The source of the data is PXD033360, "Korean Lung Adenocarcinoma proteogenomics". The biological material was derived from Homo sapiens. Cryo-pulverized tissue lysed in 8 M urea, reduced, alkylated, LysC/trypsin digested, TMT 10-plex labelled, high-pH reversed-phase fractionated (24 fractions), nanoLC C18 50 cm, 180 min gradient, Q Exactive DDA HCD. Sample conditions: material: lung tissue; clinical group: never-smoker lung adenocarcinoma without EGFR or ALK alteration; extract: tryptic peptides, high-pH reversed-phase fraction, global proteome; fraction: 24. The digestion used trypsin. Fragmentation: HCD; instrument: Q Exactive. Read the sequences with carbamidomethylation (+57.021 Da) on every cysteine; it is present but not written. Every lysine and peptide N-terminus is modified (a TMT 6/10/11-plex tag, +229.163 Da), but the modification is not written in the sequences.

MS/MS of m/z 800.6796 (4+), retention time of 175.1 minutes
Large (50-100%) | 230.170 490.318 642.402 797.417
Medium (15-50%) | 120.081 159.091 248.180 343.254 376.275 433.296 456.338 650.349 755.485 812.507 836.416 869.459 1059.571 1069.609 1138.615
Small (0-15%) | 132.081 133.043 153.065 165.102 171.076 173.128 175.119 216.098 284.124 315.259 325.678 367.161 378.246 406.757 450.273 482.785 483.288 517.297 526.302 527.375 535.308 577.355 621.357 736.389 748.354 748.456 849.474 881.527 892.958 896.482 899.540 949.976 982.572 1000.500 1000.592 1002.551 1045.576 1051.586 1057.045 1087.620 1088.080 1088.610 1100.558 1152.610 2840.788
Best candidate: LIADLGSTSITNLGFRDNWVFCGGK
Assignment confidence: 0.99
Theoretical neutral mass: 3198.6901 Da | Precursor mass error: -0.3 ppm | Explained intensity: 78% | Bonds covered: 21 of 24 | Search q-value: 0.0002 | From protein: Protein FAM3C (FAM3C, Q92520) | Location: 164-188 | Organism: Homo sapiens | Residues the ladder does not order: G14-D17
Peak identities:
* 376.28 = y1 +K
* 433.30 = y2 +G
* 490.32 = y3 +G
* 650.35 = y4 +C
* 325.68 = y4^2
* 797.42 = y5 +F
* 896.48 = y6 +V
* 836.42 = y12^2
* 892.96 = y13^2 +L
* 949.98 = y14^2 +N
* 1000.50 = y15^2 +T
* 1057.05 = y16^2 +I
* 1100.56 = y17^2 +S
* 343.25 = b1 +L
* 456.34 = b2 +I
* 527.38 = b3 +A
* 642.40 = b4 +D
* 755.49 = b5 +L
* 812.51 = b6 +G
* 899.54 = b7 +S
* 1000.59 = b8 +T
* 1087.62 = b9 +S
* 1002.55 = b17^2
* 1059.57 = b18^2 +N
* 1152.61 = b19^2 +W
* 881.53 = b7-18
* 982.57 = b8-18
* 1069.61 = b9-18
* 315.26 = a1
* 216.10 = int TN
* 120.08 = imm. F
* 133.04 = imm. C(cam)
* 159.09 = imm. W
* 230.17 = tag ion